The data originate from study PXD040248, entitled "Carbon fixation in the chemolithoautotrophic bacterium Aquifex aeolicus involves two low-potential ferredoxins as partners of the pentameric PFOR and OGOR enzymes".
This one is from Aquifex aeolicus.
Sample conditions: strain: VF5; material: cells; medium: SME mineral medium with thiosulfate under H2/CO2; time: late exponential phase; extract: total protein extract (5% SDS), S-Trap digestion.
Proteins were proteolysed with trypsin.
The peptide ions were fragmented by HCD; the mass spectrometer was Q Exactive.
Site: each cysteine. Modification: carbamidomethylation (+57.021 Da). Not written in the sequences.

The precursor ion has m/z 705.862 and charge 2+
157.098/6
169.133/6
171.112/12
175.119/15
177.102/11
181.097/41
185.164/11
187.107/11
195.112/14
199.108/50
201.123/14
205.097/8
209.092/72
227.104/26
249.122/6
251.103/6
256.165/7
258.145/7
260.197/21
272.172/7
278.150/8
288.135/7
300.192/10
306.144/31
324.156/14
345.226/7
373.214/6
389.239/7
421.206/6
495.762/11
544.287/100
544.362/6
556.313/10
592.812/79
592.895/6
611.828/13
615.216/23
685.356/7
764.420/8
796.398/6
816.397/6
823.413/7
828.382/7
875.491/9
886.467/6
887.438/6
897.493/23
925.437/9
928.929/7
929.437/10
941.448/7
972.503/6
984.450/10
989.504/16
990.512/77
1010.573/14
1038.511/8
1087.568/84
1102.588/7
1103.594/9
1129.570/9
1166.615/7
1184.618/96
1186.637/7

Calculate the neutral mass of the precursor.
From (m/z − 1.00728) × 2 we get 1409.709 Da.

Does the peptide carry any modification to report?
None.

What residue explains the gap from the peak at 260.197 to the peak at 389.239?
Gap 129.042: glutamate (E), residue mass 129.043.

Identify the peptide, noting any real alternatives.
EPPPPEFIDELK
P(correct): 99%

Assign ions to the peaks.
544.287 -> y9^2, 1184.618 -> y10, 1087.568 -> y9, 592.812 -> y10^2, 990.512 -> y8, 209.092 -> b2-H2O, 199.108 -> a2, 306.144 -> b3-H2O, 227.104 -> b2, 260.197 -> y2, 324.156 -> b3, 195.112 -> internal PP, 495.762 -> y8^2, 764.420 -> y6, 1166.615 -> y10-H2O, 389.239 -> y3, 421.206 -> b4, 972.503 -> y8-H2O

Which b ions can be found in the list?
b2, b3 and b4.

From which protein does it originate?
D-3-phosphoglycerate dehydrogenase (serA, O67741), residues 262 to 273.